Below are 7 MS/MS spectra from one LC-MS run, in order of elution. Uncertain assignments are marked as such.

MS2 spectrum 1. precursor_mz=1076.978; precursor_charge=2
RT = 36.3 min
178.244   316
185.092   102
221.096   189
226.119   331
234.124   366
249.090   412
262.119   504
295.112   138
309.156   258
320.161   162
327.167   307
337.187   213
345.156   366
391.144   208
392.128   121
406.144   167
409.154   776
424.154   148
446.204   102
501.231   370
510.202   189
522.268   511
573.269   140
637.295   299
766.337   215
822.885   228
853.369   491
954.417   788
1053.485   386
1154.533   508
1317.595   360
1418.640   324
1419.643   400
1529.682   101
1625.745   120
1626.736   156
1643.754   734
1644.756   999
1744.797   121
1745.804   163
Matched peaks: y2 337.187 | y4 522.268 | y5 637.295 | y6 766.337 | y7 853.369 | y8 954.417 | y9 1053.485 | y10 1154.533 | y11 1317.595 | y12 1418.640 | y14 1643.754 | y15 1744.797 | b2 262.119 | b3 409.154 | b4 510.202 | y2-NH3 320.161 | y13-NH3 1529.682 | y14-H2O 1625.745 | y14-NH3 1626.736 | b3-CH4SO 345.156 | b3-H2O 391.144 | b3-NH3 392.128 | b4-CH4SO 446.204 | a2 234.124 | M(+15.99)T-CO internal 221.096 | PQ internal 226.119 | M(+15.99)T internal 249.090 | FM(+15.99) internal 295.112 | TPQ-H2O internal 309.156 | TPQ internal 327.167 | y12 M+1 1419.643 | y14 M+1 1644.756 | y15 M+1 1745.804
Sequence: NFM(+15.99)TPQTYTVTSEDGQW(+3.99)K
P(correct): 90%
Runners-up: none found
Calculated mass: 2151.9419 Da; Measured neutral mass: 2151.941 Da; Order not shown by the fragments: N1-F2, P5-Q6, G15-Q16, W17-K18

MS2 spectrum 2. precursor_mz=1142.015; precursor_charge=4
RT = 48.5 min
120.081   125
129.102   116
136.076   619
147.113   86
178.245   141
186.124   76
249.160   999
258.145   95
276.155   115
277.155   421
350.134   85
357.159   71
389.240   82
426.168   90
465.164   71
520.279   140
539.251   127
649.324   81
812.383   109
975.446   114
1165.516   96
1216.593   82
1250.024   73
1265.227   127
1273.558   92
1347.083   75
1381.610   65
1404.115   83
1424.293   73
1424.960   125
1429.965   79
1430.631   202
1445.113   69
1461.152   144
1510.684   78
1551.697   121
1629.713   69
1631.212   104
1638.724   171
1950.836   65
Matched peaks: y1 147.113 | y2 276.155 | y3 389.240 | y4 520.279 | y5 649.324 | y6 812.383 | y7 975.446 | y9 1216.593 | y12 1551.697 | y15 1950.836 | y19++ 1165.516 | y21++ 1273.558 | y22++ 1347.083 | y23++ 1404.115 | y27++ 1638.724 | y36+++ 1429.965 | b2 277.155 | b4 539.251 | y1-H2O 129.102 | y2-H2O 258.145 | y27-H2O++ 1629.713 | a2 249.160 | GK internal 186.124 | DYA internal 350.134 | PC(+57.02)V internal 357.159 | FDY internal 426.168 | DYAD internal 465.164 | immonium F 120.081 | immonium Y 136.076
Sequence: YIFDYADSQGKPC(+57.02)VINFSEGGHQDFHGYDQLYYEMLEK via the M+1 peak
P(correct): 90%
Runners-up: none found
Calculated mass: 4563.0100 Da; Measured neutral mass: 4564.031 Da (M+1 peak); Order not shown by the fragments: Y1-I2, F3-D4, Y5-K11, P12-I15, S18-E19, G20-Q23, D24-H26, G27-D29, Q30-L31

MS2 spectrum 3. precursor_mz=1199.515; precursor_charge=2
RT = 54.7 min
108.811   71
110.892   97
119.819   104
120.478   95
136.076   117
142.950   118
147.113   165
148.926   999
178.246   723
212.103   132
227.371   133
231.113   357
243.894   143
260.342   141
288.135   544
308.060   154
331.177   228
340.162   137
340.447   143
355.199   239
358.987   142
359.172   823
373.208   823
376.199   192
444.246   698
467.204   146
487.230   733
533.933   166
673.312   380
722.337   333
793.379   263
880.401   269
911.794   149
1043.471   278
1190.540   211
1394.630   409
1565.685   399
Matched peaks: y1 147.113 | y3 373.208 | y4 444.246 | y6 722.337 | y7 793.379 | y8 880.401 | y9 1043.471 | y10 1190.540 | y12 1394.630 | y14 1565.685 | b2 231.113 | b3 288.135 | b4 359.172 | b5 487.230 | b6 673.312 | y3-H2O 355.199 | a4 331.177 | immonium Y 136.076
Sequence: (+26.02)-FGGAQWC(+57.02)GNGFFYSAYDAPEK
P(correct): 90%
Runners-up: none found
Calculated mass: 2397.0161 Da; Measured neutral mass: 2397.015 Da; Order not shown by the fragments: F1-G2, G8-N9, G10-F11, Y16-D17, P19-E20

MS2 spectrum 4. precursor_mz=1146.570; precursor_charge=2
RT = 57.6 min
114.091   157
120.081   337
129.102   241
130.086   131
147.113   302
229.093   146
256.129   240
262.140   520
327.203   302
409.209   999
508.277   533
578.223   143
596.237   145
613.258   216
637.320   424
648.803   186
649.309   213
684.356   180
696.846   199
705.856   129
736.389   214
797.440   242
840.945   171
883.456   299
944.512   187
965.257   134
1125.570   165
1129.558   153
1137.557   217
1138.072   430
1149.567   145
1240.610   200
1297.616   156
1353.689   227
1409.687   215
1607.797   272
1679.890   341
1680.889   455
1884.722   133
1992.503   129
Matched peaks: y1 147.113 | y2 262.140 | y3 409.209 | y4 508.277 | y5 637.320 | y6 736.389 | y7 883.456 | y10 1240.610 | y11 1353.689 | y14 1679.890 | b2 256.129 | b5 613.258 | b11++ 648.803 | b12 1409.687 | y1-H2O 129.102 | y1-NH3 130.086 | b5-NH3 596.237 | a1 114.091 | NN internal 229.093 | PTK internal 327.203 | PTKLDE internal 684.356 | immonium F 120.081 | b11++ M+1 649.309 | y14 M+1 1680.889
Sequence: (+42.01)-VNNNEPTKLDELFVEVFDK
P(correct): 70%
Runners-up: none found
Measured neutral mass: 2291.125 Da

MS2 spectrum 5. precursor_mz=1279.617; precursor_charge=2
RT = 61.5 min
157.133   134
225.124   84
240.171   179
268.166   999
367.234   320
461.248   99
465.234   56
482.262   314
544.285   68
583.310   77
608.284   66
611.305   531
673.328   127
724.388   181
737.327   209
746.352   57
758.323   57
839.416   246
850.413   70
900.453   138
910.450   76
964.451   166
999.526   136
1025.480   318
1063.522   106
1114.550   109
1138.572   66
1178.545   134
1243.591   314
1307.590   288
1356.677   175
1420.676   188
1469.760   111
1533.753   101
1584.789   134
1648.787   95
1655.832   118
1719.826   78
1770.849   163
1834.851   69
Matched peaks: y4 461.248 | y5 608.284 | y6 737.327 | y7 850.413 | y8 964.451 | y9 1063.522 | y10 1178.545 | y11 1307.590 | y12 1420.676 | y13 1533.753 | y14 1648.787 | y15 1719.826 | y16 1834.851 | b2 268.166 | b3 367.234 | b4 482.262 | b5 611.305 | b6 724.388 | b7 839.416 | b8 910.450 | b9 1025.480 | b10 1138.572 | y5-CH4SO 544.285 | y6-CH4SO 673.328 | y8-CH4SO 900.453 | y9-CH4SO 999.526 | y10-CH4SO 1114.550 | y11-CH4SO 1243.591 | y12-CH4SO 1356.677 | y13-CH4SO 1469.760 | y14-CH4SO 1584.789 | y15-CH4SO 1655.832 | y16-CH4SO 1770.849 | b4-NH3 465.234 | a2 240.171 | a5 583.310
Sequence: (+26.02)-LQVDELDADLIEDVNIEM(+15.99)SQAR
P(correct): 90%
Runners-up: none found
Calculated mass: 2557.2218 Da; Measured neutral mass: 2557.219 Da; Order not shown by the fragments: L1-Q2, S19-R22

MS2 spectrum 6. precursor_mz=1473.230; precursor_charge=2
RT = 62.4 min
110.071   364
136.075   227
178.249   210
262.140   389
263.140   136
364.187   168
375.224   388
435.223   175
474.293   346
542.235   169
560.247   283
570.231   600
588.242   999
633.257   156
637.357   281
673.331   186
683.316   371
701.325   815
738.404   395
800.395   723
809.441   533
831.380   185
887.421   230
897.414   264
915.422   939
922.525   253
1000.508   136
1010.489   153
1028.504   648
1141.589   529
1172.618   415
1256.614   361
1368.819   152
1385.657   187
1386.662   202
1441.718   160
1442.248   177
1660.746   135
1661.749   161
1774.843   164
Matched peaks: y2 262.140 | y3 375.224 | y4 474.293 | y5 637.357 | y6 738.404 | y7 809.441 | y8 922.525 | y10 1172.618 | b5 588.242 | b6 701.325 | b7 800.395 | b8 915.422 | b9 1028.504 | b10 1141.589 | b11 1256.614 | b12 1385.657 | b14 1660.746 | b15++ 887.421 | b5-H2O 570.231 | b6-H2O 683.316 | b8-H2O 897.414 | b9-H2O 1010.489 | a5 560.247 | a6 673.331 | a9 1000.508 | YV internal 263.140 | ISY internal 364.187 | SYIA internal 435.223 | immonium H 110.071 | immonium Y 136.075 | b12 M+1 1386.662 | b14 M+1 1661.749
Sequence: (+42.01)-ASYSHLVDILDEM(+15.99)QISYIATYVIDK
P(correct): 85%
Runners-up: none found
Calculated mass: 2944.4416 Da; Measured neutral mass: 2944.445 Da; Order not shown by the fragments: A1-H5, M13-Q14, S16-Y17, D24-K25

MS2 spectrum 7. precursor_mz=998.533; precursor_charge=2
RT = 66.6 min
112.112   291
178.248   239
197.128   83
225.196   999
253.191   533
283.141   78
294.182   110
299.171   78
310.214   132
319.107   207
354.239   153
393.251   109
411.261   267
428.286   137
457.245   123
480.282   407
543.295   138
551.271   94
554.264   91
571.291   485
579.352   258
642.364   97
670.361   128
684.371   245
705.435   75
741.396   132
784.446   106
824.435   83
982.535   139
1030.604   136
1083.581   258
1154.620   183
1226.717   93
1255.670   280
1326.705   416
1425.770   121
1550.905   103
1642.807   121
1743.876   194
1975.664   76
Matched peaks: y2 294.182 | y3 457.245 | y5 684.371 | y8 982.535 | y9 1083.581 | y10 1154.620 | y11 1255.670 | y12 1326.705 | y16 1743.876 | b2 253.191 | b3 354.239 | b4 411.261 | b5 571.291 | b6 670.361 | b7 741.396 | b14 1425.770 | y4-NH3 554.264 | b4-H2O 393.251 | b8-H2O 824.435 | a1 112.112 | a2 225.196 | a5 543.295 | a6 642.364 | AQV internal 299.171 | TGC(+57.02) internal 319.107
Sequence: (+26.02)-LITGC(+57.02)VATATAQVLNYFK
P(correct): 85%
Runners-up: none found
Calculated mass: 1995.0499 Da; Measured neutral mass: 1995.051 Da; Order not shown by the fragments: L1-I2, A11-V13, F17-K18

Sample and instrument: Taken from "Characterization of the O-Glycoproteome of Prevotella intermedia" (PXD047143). Species of origin: Prevotella intermedia ATCC 25611 = DSM 20706. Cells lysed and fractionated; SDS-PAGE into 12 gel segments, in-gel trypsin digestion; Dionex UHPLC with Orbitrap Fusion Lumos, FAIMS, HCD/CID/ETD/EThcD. Sample conditions: strain: ATCC 25611. Proteins were proteolysed with trypsin. Instrument = Orbitrap Fusion Lumos.